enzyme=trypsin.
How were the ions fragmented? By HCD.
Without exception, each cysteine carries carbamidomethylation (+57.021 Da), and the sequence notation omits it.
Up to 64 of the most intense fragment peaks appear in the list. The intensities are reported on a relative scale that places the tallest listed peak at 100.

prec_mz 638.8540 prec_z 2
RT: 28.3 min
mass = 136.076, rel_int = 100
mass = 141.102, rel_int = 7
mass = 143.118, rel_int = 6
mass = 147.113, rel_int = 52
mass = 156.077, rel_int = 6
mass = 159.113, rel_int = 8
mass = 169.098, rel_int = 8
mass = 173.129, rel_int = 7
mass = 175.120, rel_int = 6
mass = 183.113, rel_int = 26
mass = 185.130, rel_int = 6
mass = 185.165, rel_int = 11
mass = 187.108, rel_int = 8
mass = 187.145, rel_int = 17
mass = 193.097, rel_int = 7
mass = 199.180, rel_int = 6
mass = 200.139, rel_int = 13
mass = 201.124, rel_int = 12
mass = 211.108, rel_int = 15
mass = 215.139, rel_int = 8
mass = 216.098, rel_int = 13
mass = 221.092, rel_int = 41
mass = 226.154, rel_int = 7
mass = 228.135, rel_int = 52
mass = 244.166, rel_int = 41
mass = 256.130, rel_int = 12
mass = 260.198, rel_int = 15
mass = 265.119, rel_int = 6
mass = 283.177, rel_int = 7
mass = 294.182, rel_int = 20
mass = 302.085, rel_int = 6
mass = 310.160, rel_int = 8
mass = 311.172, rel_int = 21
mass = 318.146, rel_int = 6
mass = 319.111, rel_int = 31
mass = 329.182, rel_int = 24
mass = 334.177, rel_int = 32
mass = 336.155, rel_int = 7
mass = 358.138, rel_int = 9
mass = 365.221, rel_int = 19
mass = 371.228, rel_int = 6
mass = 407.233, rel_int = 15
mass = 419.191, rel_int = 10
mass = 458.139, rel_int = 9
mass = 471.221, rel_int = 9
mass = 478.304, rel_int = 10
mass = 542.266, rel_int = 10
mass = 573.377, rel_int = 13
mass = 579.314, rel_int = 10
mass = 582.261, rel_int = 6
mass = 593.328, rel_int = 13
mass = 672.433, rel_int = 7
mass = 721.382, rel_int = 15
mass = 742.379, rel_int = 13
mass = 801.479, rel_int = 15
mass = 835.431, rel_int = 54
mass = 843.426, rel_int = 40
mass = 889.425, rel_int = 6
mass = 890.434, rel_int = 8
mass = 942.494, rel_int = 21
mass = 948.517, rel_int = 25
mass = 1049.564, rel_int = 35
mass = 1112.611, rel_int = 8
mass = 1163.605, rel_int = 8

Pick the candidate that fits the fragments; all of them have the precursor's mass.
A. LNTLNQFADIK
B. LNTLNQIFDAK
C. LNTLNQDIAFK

Option C. Count the b and y ions that match: 10 for A, 9 for B and 12 for C.

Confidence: good
Fragment ions:
ion	m/z
y1	147.113
y2	294.182
y3	365.221
y4	478.304
y5	593.328
y6	721.382
y7	835.431
y8	948.517
y9	1049.564
y10	1163.605
b2	228.135
b3	329.182
b2-NH3	211.108
b3-H2O	311.172
a2	200.139
internal-NQD	358.138
internal-LNQD	471.221